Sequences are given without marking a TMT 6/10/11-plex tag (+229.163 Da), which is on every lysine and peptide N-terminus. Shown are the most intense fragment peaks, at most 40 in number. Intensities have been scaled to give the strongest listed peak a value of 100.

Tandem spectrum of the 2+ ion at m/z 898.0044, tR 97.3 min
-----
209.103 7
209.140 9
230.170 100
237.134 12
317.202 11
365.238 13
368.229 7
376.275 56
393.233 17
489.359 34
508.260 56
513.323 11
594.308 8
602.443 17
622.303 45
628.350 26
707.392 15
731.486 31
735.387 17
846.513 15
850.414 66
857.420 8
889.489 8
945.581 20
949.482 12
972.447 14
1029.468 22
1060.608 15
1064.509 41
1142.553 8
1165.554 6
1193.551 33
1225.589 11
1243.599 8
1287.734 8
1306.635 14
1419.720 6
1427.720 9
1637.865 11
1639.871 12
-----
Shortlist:
* YDNIDVDEILK | strong
Theoretical neutral mass: 1793.9817 Da
Mass error: +7.0 ppm
Matched intensity: 78%
Bond coverage: 10 of 10
Organism: Drosophila melanogaster
Residues the ladder does not order: none
Peak identities: 230.170 -> intact tag; 365.238 -> a1+; 376.275 -> y1+; 393.233 -> b1+; 489.359 -> y2+; 508.260 -> b2+; 594.308 -> a3+; 602.443 -> y3+; 622.303 -> b3+; 707.392 -> a4+; 731.486 -> y4+; 735.387 -> b4+; 846.513 -> y5+; 850.414 -> b5+; 889.489 -> precursor-NH3++; 945.581 -> y6+; 949.482 -> b6+; 1060.608 -> y7+; 1064.509 -> b7+; 1165.554 -> a8+; 1193.551 -> b8+; 1287.734 -> y9+; 1306.635 -> b9+; 1419.720 -> b10+

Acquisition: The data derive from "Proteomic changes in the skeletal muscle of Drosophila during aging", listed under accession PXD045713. Organism(s): Drosophila melanogaster. The study asks how the skeletal muscle proteome of Drosophila changes with age, as part of work on the ubiquitin-conjugating enzyme UBE2D/eff in proteostasis. Thoraces from young (1-week) and old (8-week) male w1118 flies (5 biological replicates each) were TMT-labelled, pooled and fractionated, so every run holds all samples. Conditions of this sample: run type: fraction series; strain: w1118; material: thorax (skeletal muscle), male; mixed conditions: age 1 week and 8 weeks; fraction: 9. For digestion, trypsin was used. These are HCD spectra acquired on Orbitrap Fusion.